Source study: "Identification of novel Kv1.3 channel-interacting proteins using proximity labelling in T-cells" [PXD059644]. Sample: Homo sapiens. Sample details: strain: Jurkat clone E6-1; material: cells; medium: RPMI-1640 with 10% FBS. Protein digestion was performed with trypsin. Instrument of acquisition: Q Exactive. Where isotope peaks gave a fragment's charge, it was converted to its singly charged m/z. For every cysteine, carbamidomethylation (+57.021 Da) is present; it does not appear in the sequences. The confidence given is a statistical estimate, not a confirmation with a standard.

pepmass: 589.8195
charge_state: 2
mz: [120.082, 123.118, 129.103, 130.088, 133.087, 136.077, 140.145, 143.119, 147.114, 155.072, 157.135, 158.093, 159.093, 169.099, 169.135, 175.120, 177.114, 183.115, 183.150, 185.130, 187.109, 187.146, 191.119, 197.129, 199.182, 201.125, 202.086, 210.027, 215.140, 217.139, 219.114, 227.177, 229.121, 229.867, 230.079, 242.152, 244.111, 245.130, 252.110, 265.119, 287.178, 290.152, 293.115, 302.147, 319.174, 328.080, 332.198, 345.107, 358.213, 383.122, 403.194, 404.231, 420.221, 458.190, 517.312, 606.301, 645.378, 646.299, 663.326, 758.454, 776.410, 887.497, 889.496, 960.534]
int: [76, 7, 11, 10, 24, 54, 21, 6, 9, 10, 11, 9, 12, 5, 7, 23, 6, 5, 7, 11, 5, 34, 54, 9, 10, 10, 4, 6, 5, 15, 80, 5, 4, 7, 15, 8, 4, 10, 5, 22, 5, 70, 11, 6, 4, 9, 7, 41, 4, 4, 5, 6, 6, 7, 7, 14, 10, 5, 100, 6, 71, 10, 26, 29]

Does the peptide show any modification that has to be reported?
No modifications to list.

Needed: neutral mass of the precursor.
A neutral mass of 1177.624 Da follows from (m/z − 1.00728) × 2.

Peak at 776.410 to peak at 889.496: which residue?
The observed gap, 113.086, agrees with the residue mass of leucine or isoleucine (L/I), 113.084.

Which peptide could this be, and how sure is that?
AFALLGWTGSR (confidence 99%)

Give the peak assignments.
663.33 (y6) | 219.11 (b2) | 120.08 (Imm-F) | 776.41 (y7) | 290.15 (b3) | 191.12 (a2) | 960.53 (y9) | 889.50 (y8) | 175.12 (y1) | 606.30 (y5) | 159.09 (Imm-W) | 157.14 (internal-AL-CO) | 185.13 (internal-AL) | 199.18 (internal-LL-CO) | 158.09 (y1-NH3) | 332.20 (internal-FAL) | 420.22 (y4) | 302.15 (y3-NH3) | 403.19 (y4-NH3) | 646.30 (y6-NH3) | 227.18 (internal-LL) | 244.11 (internal-GW) | 319.17 (y3)

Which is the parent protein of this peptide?
DNA nucleotidylexotransferase (DNTT, P04053), residues 443 to 453.

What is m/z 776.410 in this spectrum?
That's y7 at m/z 776.410, in other words the last 7 residues (LGWTGSR), charge 1+.

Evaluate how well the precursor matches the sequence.
We calculate m/z 589.8195, so the error is 0.0 ppm.

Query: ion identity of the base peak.
m/z 663.326 is identified as y6, representing the last 6 residues (GWTGSR), charge 1+.